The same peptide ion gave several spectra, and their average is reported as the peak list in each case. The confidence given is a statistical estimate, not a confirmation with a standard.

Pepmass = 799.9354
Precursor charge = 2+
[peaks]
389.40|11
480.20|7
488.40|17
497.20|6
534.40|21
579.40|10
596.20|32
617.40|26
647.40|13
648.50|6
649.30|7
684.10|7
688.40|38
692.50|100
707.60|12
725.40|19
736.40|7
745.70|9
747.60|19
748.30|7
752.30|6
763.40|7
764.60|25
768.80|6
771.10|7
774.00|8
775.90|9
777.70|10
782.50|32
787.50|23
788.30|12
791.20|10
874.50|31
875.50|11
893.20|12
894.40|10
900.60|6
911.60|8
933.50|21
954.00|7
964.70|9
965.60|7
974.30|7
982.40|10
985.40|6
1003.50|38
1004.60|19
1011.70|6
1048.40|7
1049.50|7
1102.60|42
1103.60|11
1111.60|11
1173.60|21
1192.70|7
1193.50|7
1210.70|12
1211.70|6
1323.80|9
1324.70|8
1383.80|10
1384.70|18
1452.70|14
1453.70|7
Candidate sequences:
#1 TNPLAVESVAEVLEK	very strong
Modifications: none
Calculated monoisotopic mass: 1597.8563 Da
Share of listed intensity explained: 62%
Bond coverage: 12 of 14
Order taken from the database: T1-N2, P3-L4
Ions assigned: y3 at 389.40 | b5-NH3 at 480.20 | y4 at 488.40 | b5 at 497.20 | b6-NH3 at 579.40 | b6 at 596.20 | y5 at 617.40 | y6 at 688.40 | y13^2+ at 692.50 | b7 at 725.40 | y7 at 787.50 | parent-H2O^2+ at 791.20 | y8 at 874.50 | y8 isotope at 875.50 | b9 at 911.60 | b10 at 982.40 | y9 at 1003.50 | y9 isotope at 1004.60 | y10 at 1102.60 | y10 isotope at 1103.60 | b11 at 1111.60 | y11 at 1173.60 | b12-H2O at 1192.70 | b12-H2O isotope at 1193.50 | b12 at 1210.70 | b12 isotope at 1211.70 | b13 at 1323.80 | b13 isotope at 1324.70 | y13 at 1383.80 | b14 at 1452.70 | b14 isotope at 1453.70

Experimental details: Sample: Schizosaccharomyces pombe. Fragmented using CID. Low-resolution MS/MS; allow 0.5 m/z on fragment masses.